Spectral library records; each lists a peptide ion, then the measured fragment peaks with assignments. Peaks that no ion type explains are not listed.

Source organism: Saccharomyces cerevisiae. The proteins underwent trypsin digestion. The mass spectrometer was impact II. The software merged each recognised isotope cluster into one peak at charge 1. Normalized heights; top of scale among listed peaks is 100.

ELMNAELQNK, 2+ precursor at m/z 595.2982
<pre>
[215.140,90] a2
[217.137,6] internal LM-28
[225.124,14] b2-18
[242.149,12] internal LQ
[243.112,8] internal QN
[243.135,44] b2
[245.133,3] internal LM
[246.091,18] internal MN
[261.156,46] y2
[314.171,6] internal AEL
[317.127,13] internal MNA
[356.166,26] b3-18
[371.203,27] y3-18
[374.177,7] b3
[389.215,35] y3
[428.213,17] internal NAEL
[446.171,14] internal MNAE
[470.207,5] b4-18
[471.197,6] b4-17
[485.239,2] internal ELQN
[485.270,6] y4-17
[502.300,49] y4
[541.245,15] b5-18
[542.235,5] b5-17
[559.253,13] b5
[613.334,8] y5-18
[631.343,50] y5
[670.291,5] b6-18
[671.276,3] b6-17
[684.368,3] y6-18
[685.355,4] y6-17
[702.381,69] y6
[784.357,2] b7-17
[798.413,2] y7-18
[799.397,28] y7-17
[816.424,100] y7
[930.434,20] y8-17
[947.464,72] y8
[1060.548,2] y9
</pre>
How sure: 99%

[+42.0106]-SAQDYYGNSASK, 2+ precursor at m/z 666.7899
<pre>
[234.143,38] y2
[444.167,23] b4
[506.251,16] y5
[563.280,100] y6
[607.235,26] b5
[657.776,16] precursor-18^2
[726.336,89] y7
[889.418,16] y8
[987.398,24] y9-17
[1004.432,74] y9
</pre>
How sure: 99%

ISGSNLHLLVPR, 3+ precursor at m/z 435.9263
<pre>
[255.146,14] y2-17
[258.146,12] b3
[272.171,39] y2
[346.136,18] internal SGSN
[441.205,8] b5-18
[481.299,15] y8^2
[484.323,51] y4
[597.406,65] y5
[734.465,100] y6
[822.439,8] b8
[1048.630,17] y9
[1105.646,23] y10
[1174.661,35] y11-18
[1192.676,66] y11
</pre>
How sure: 99%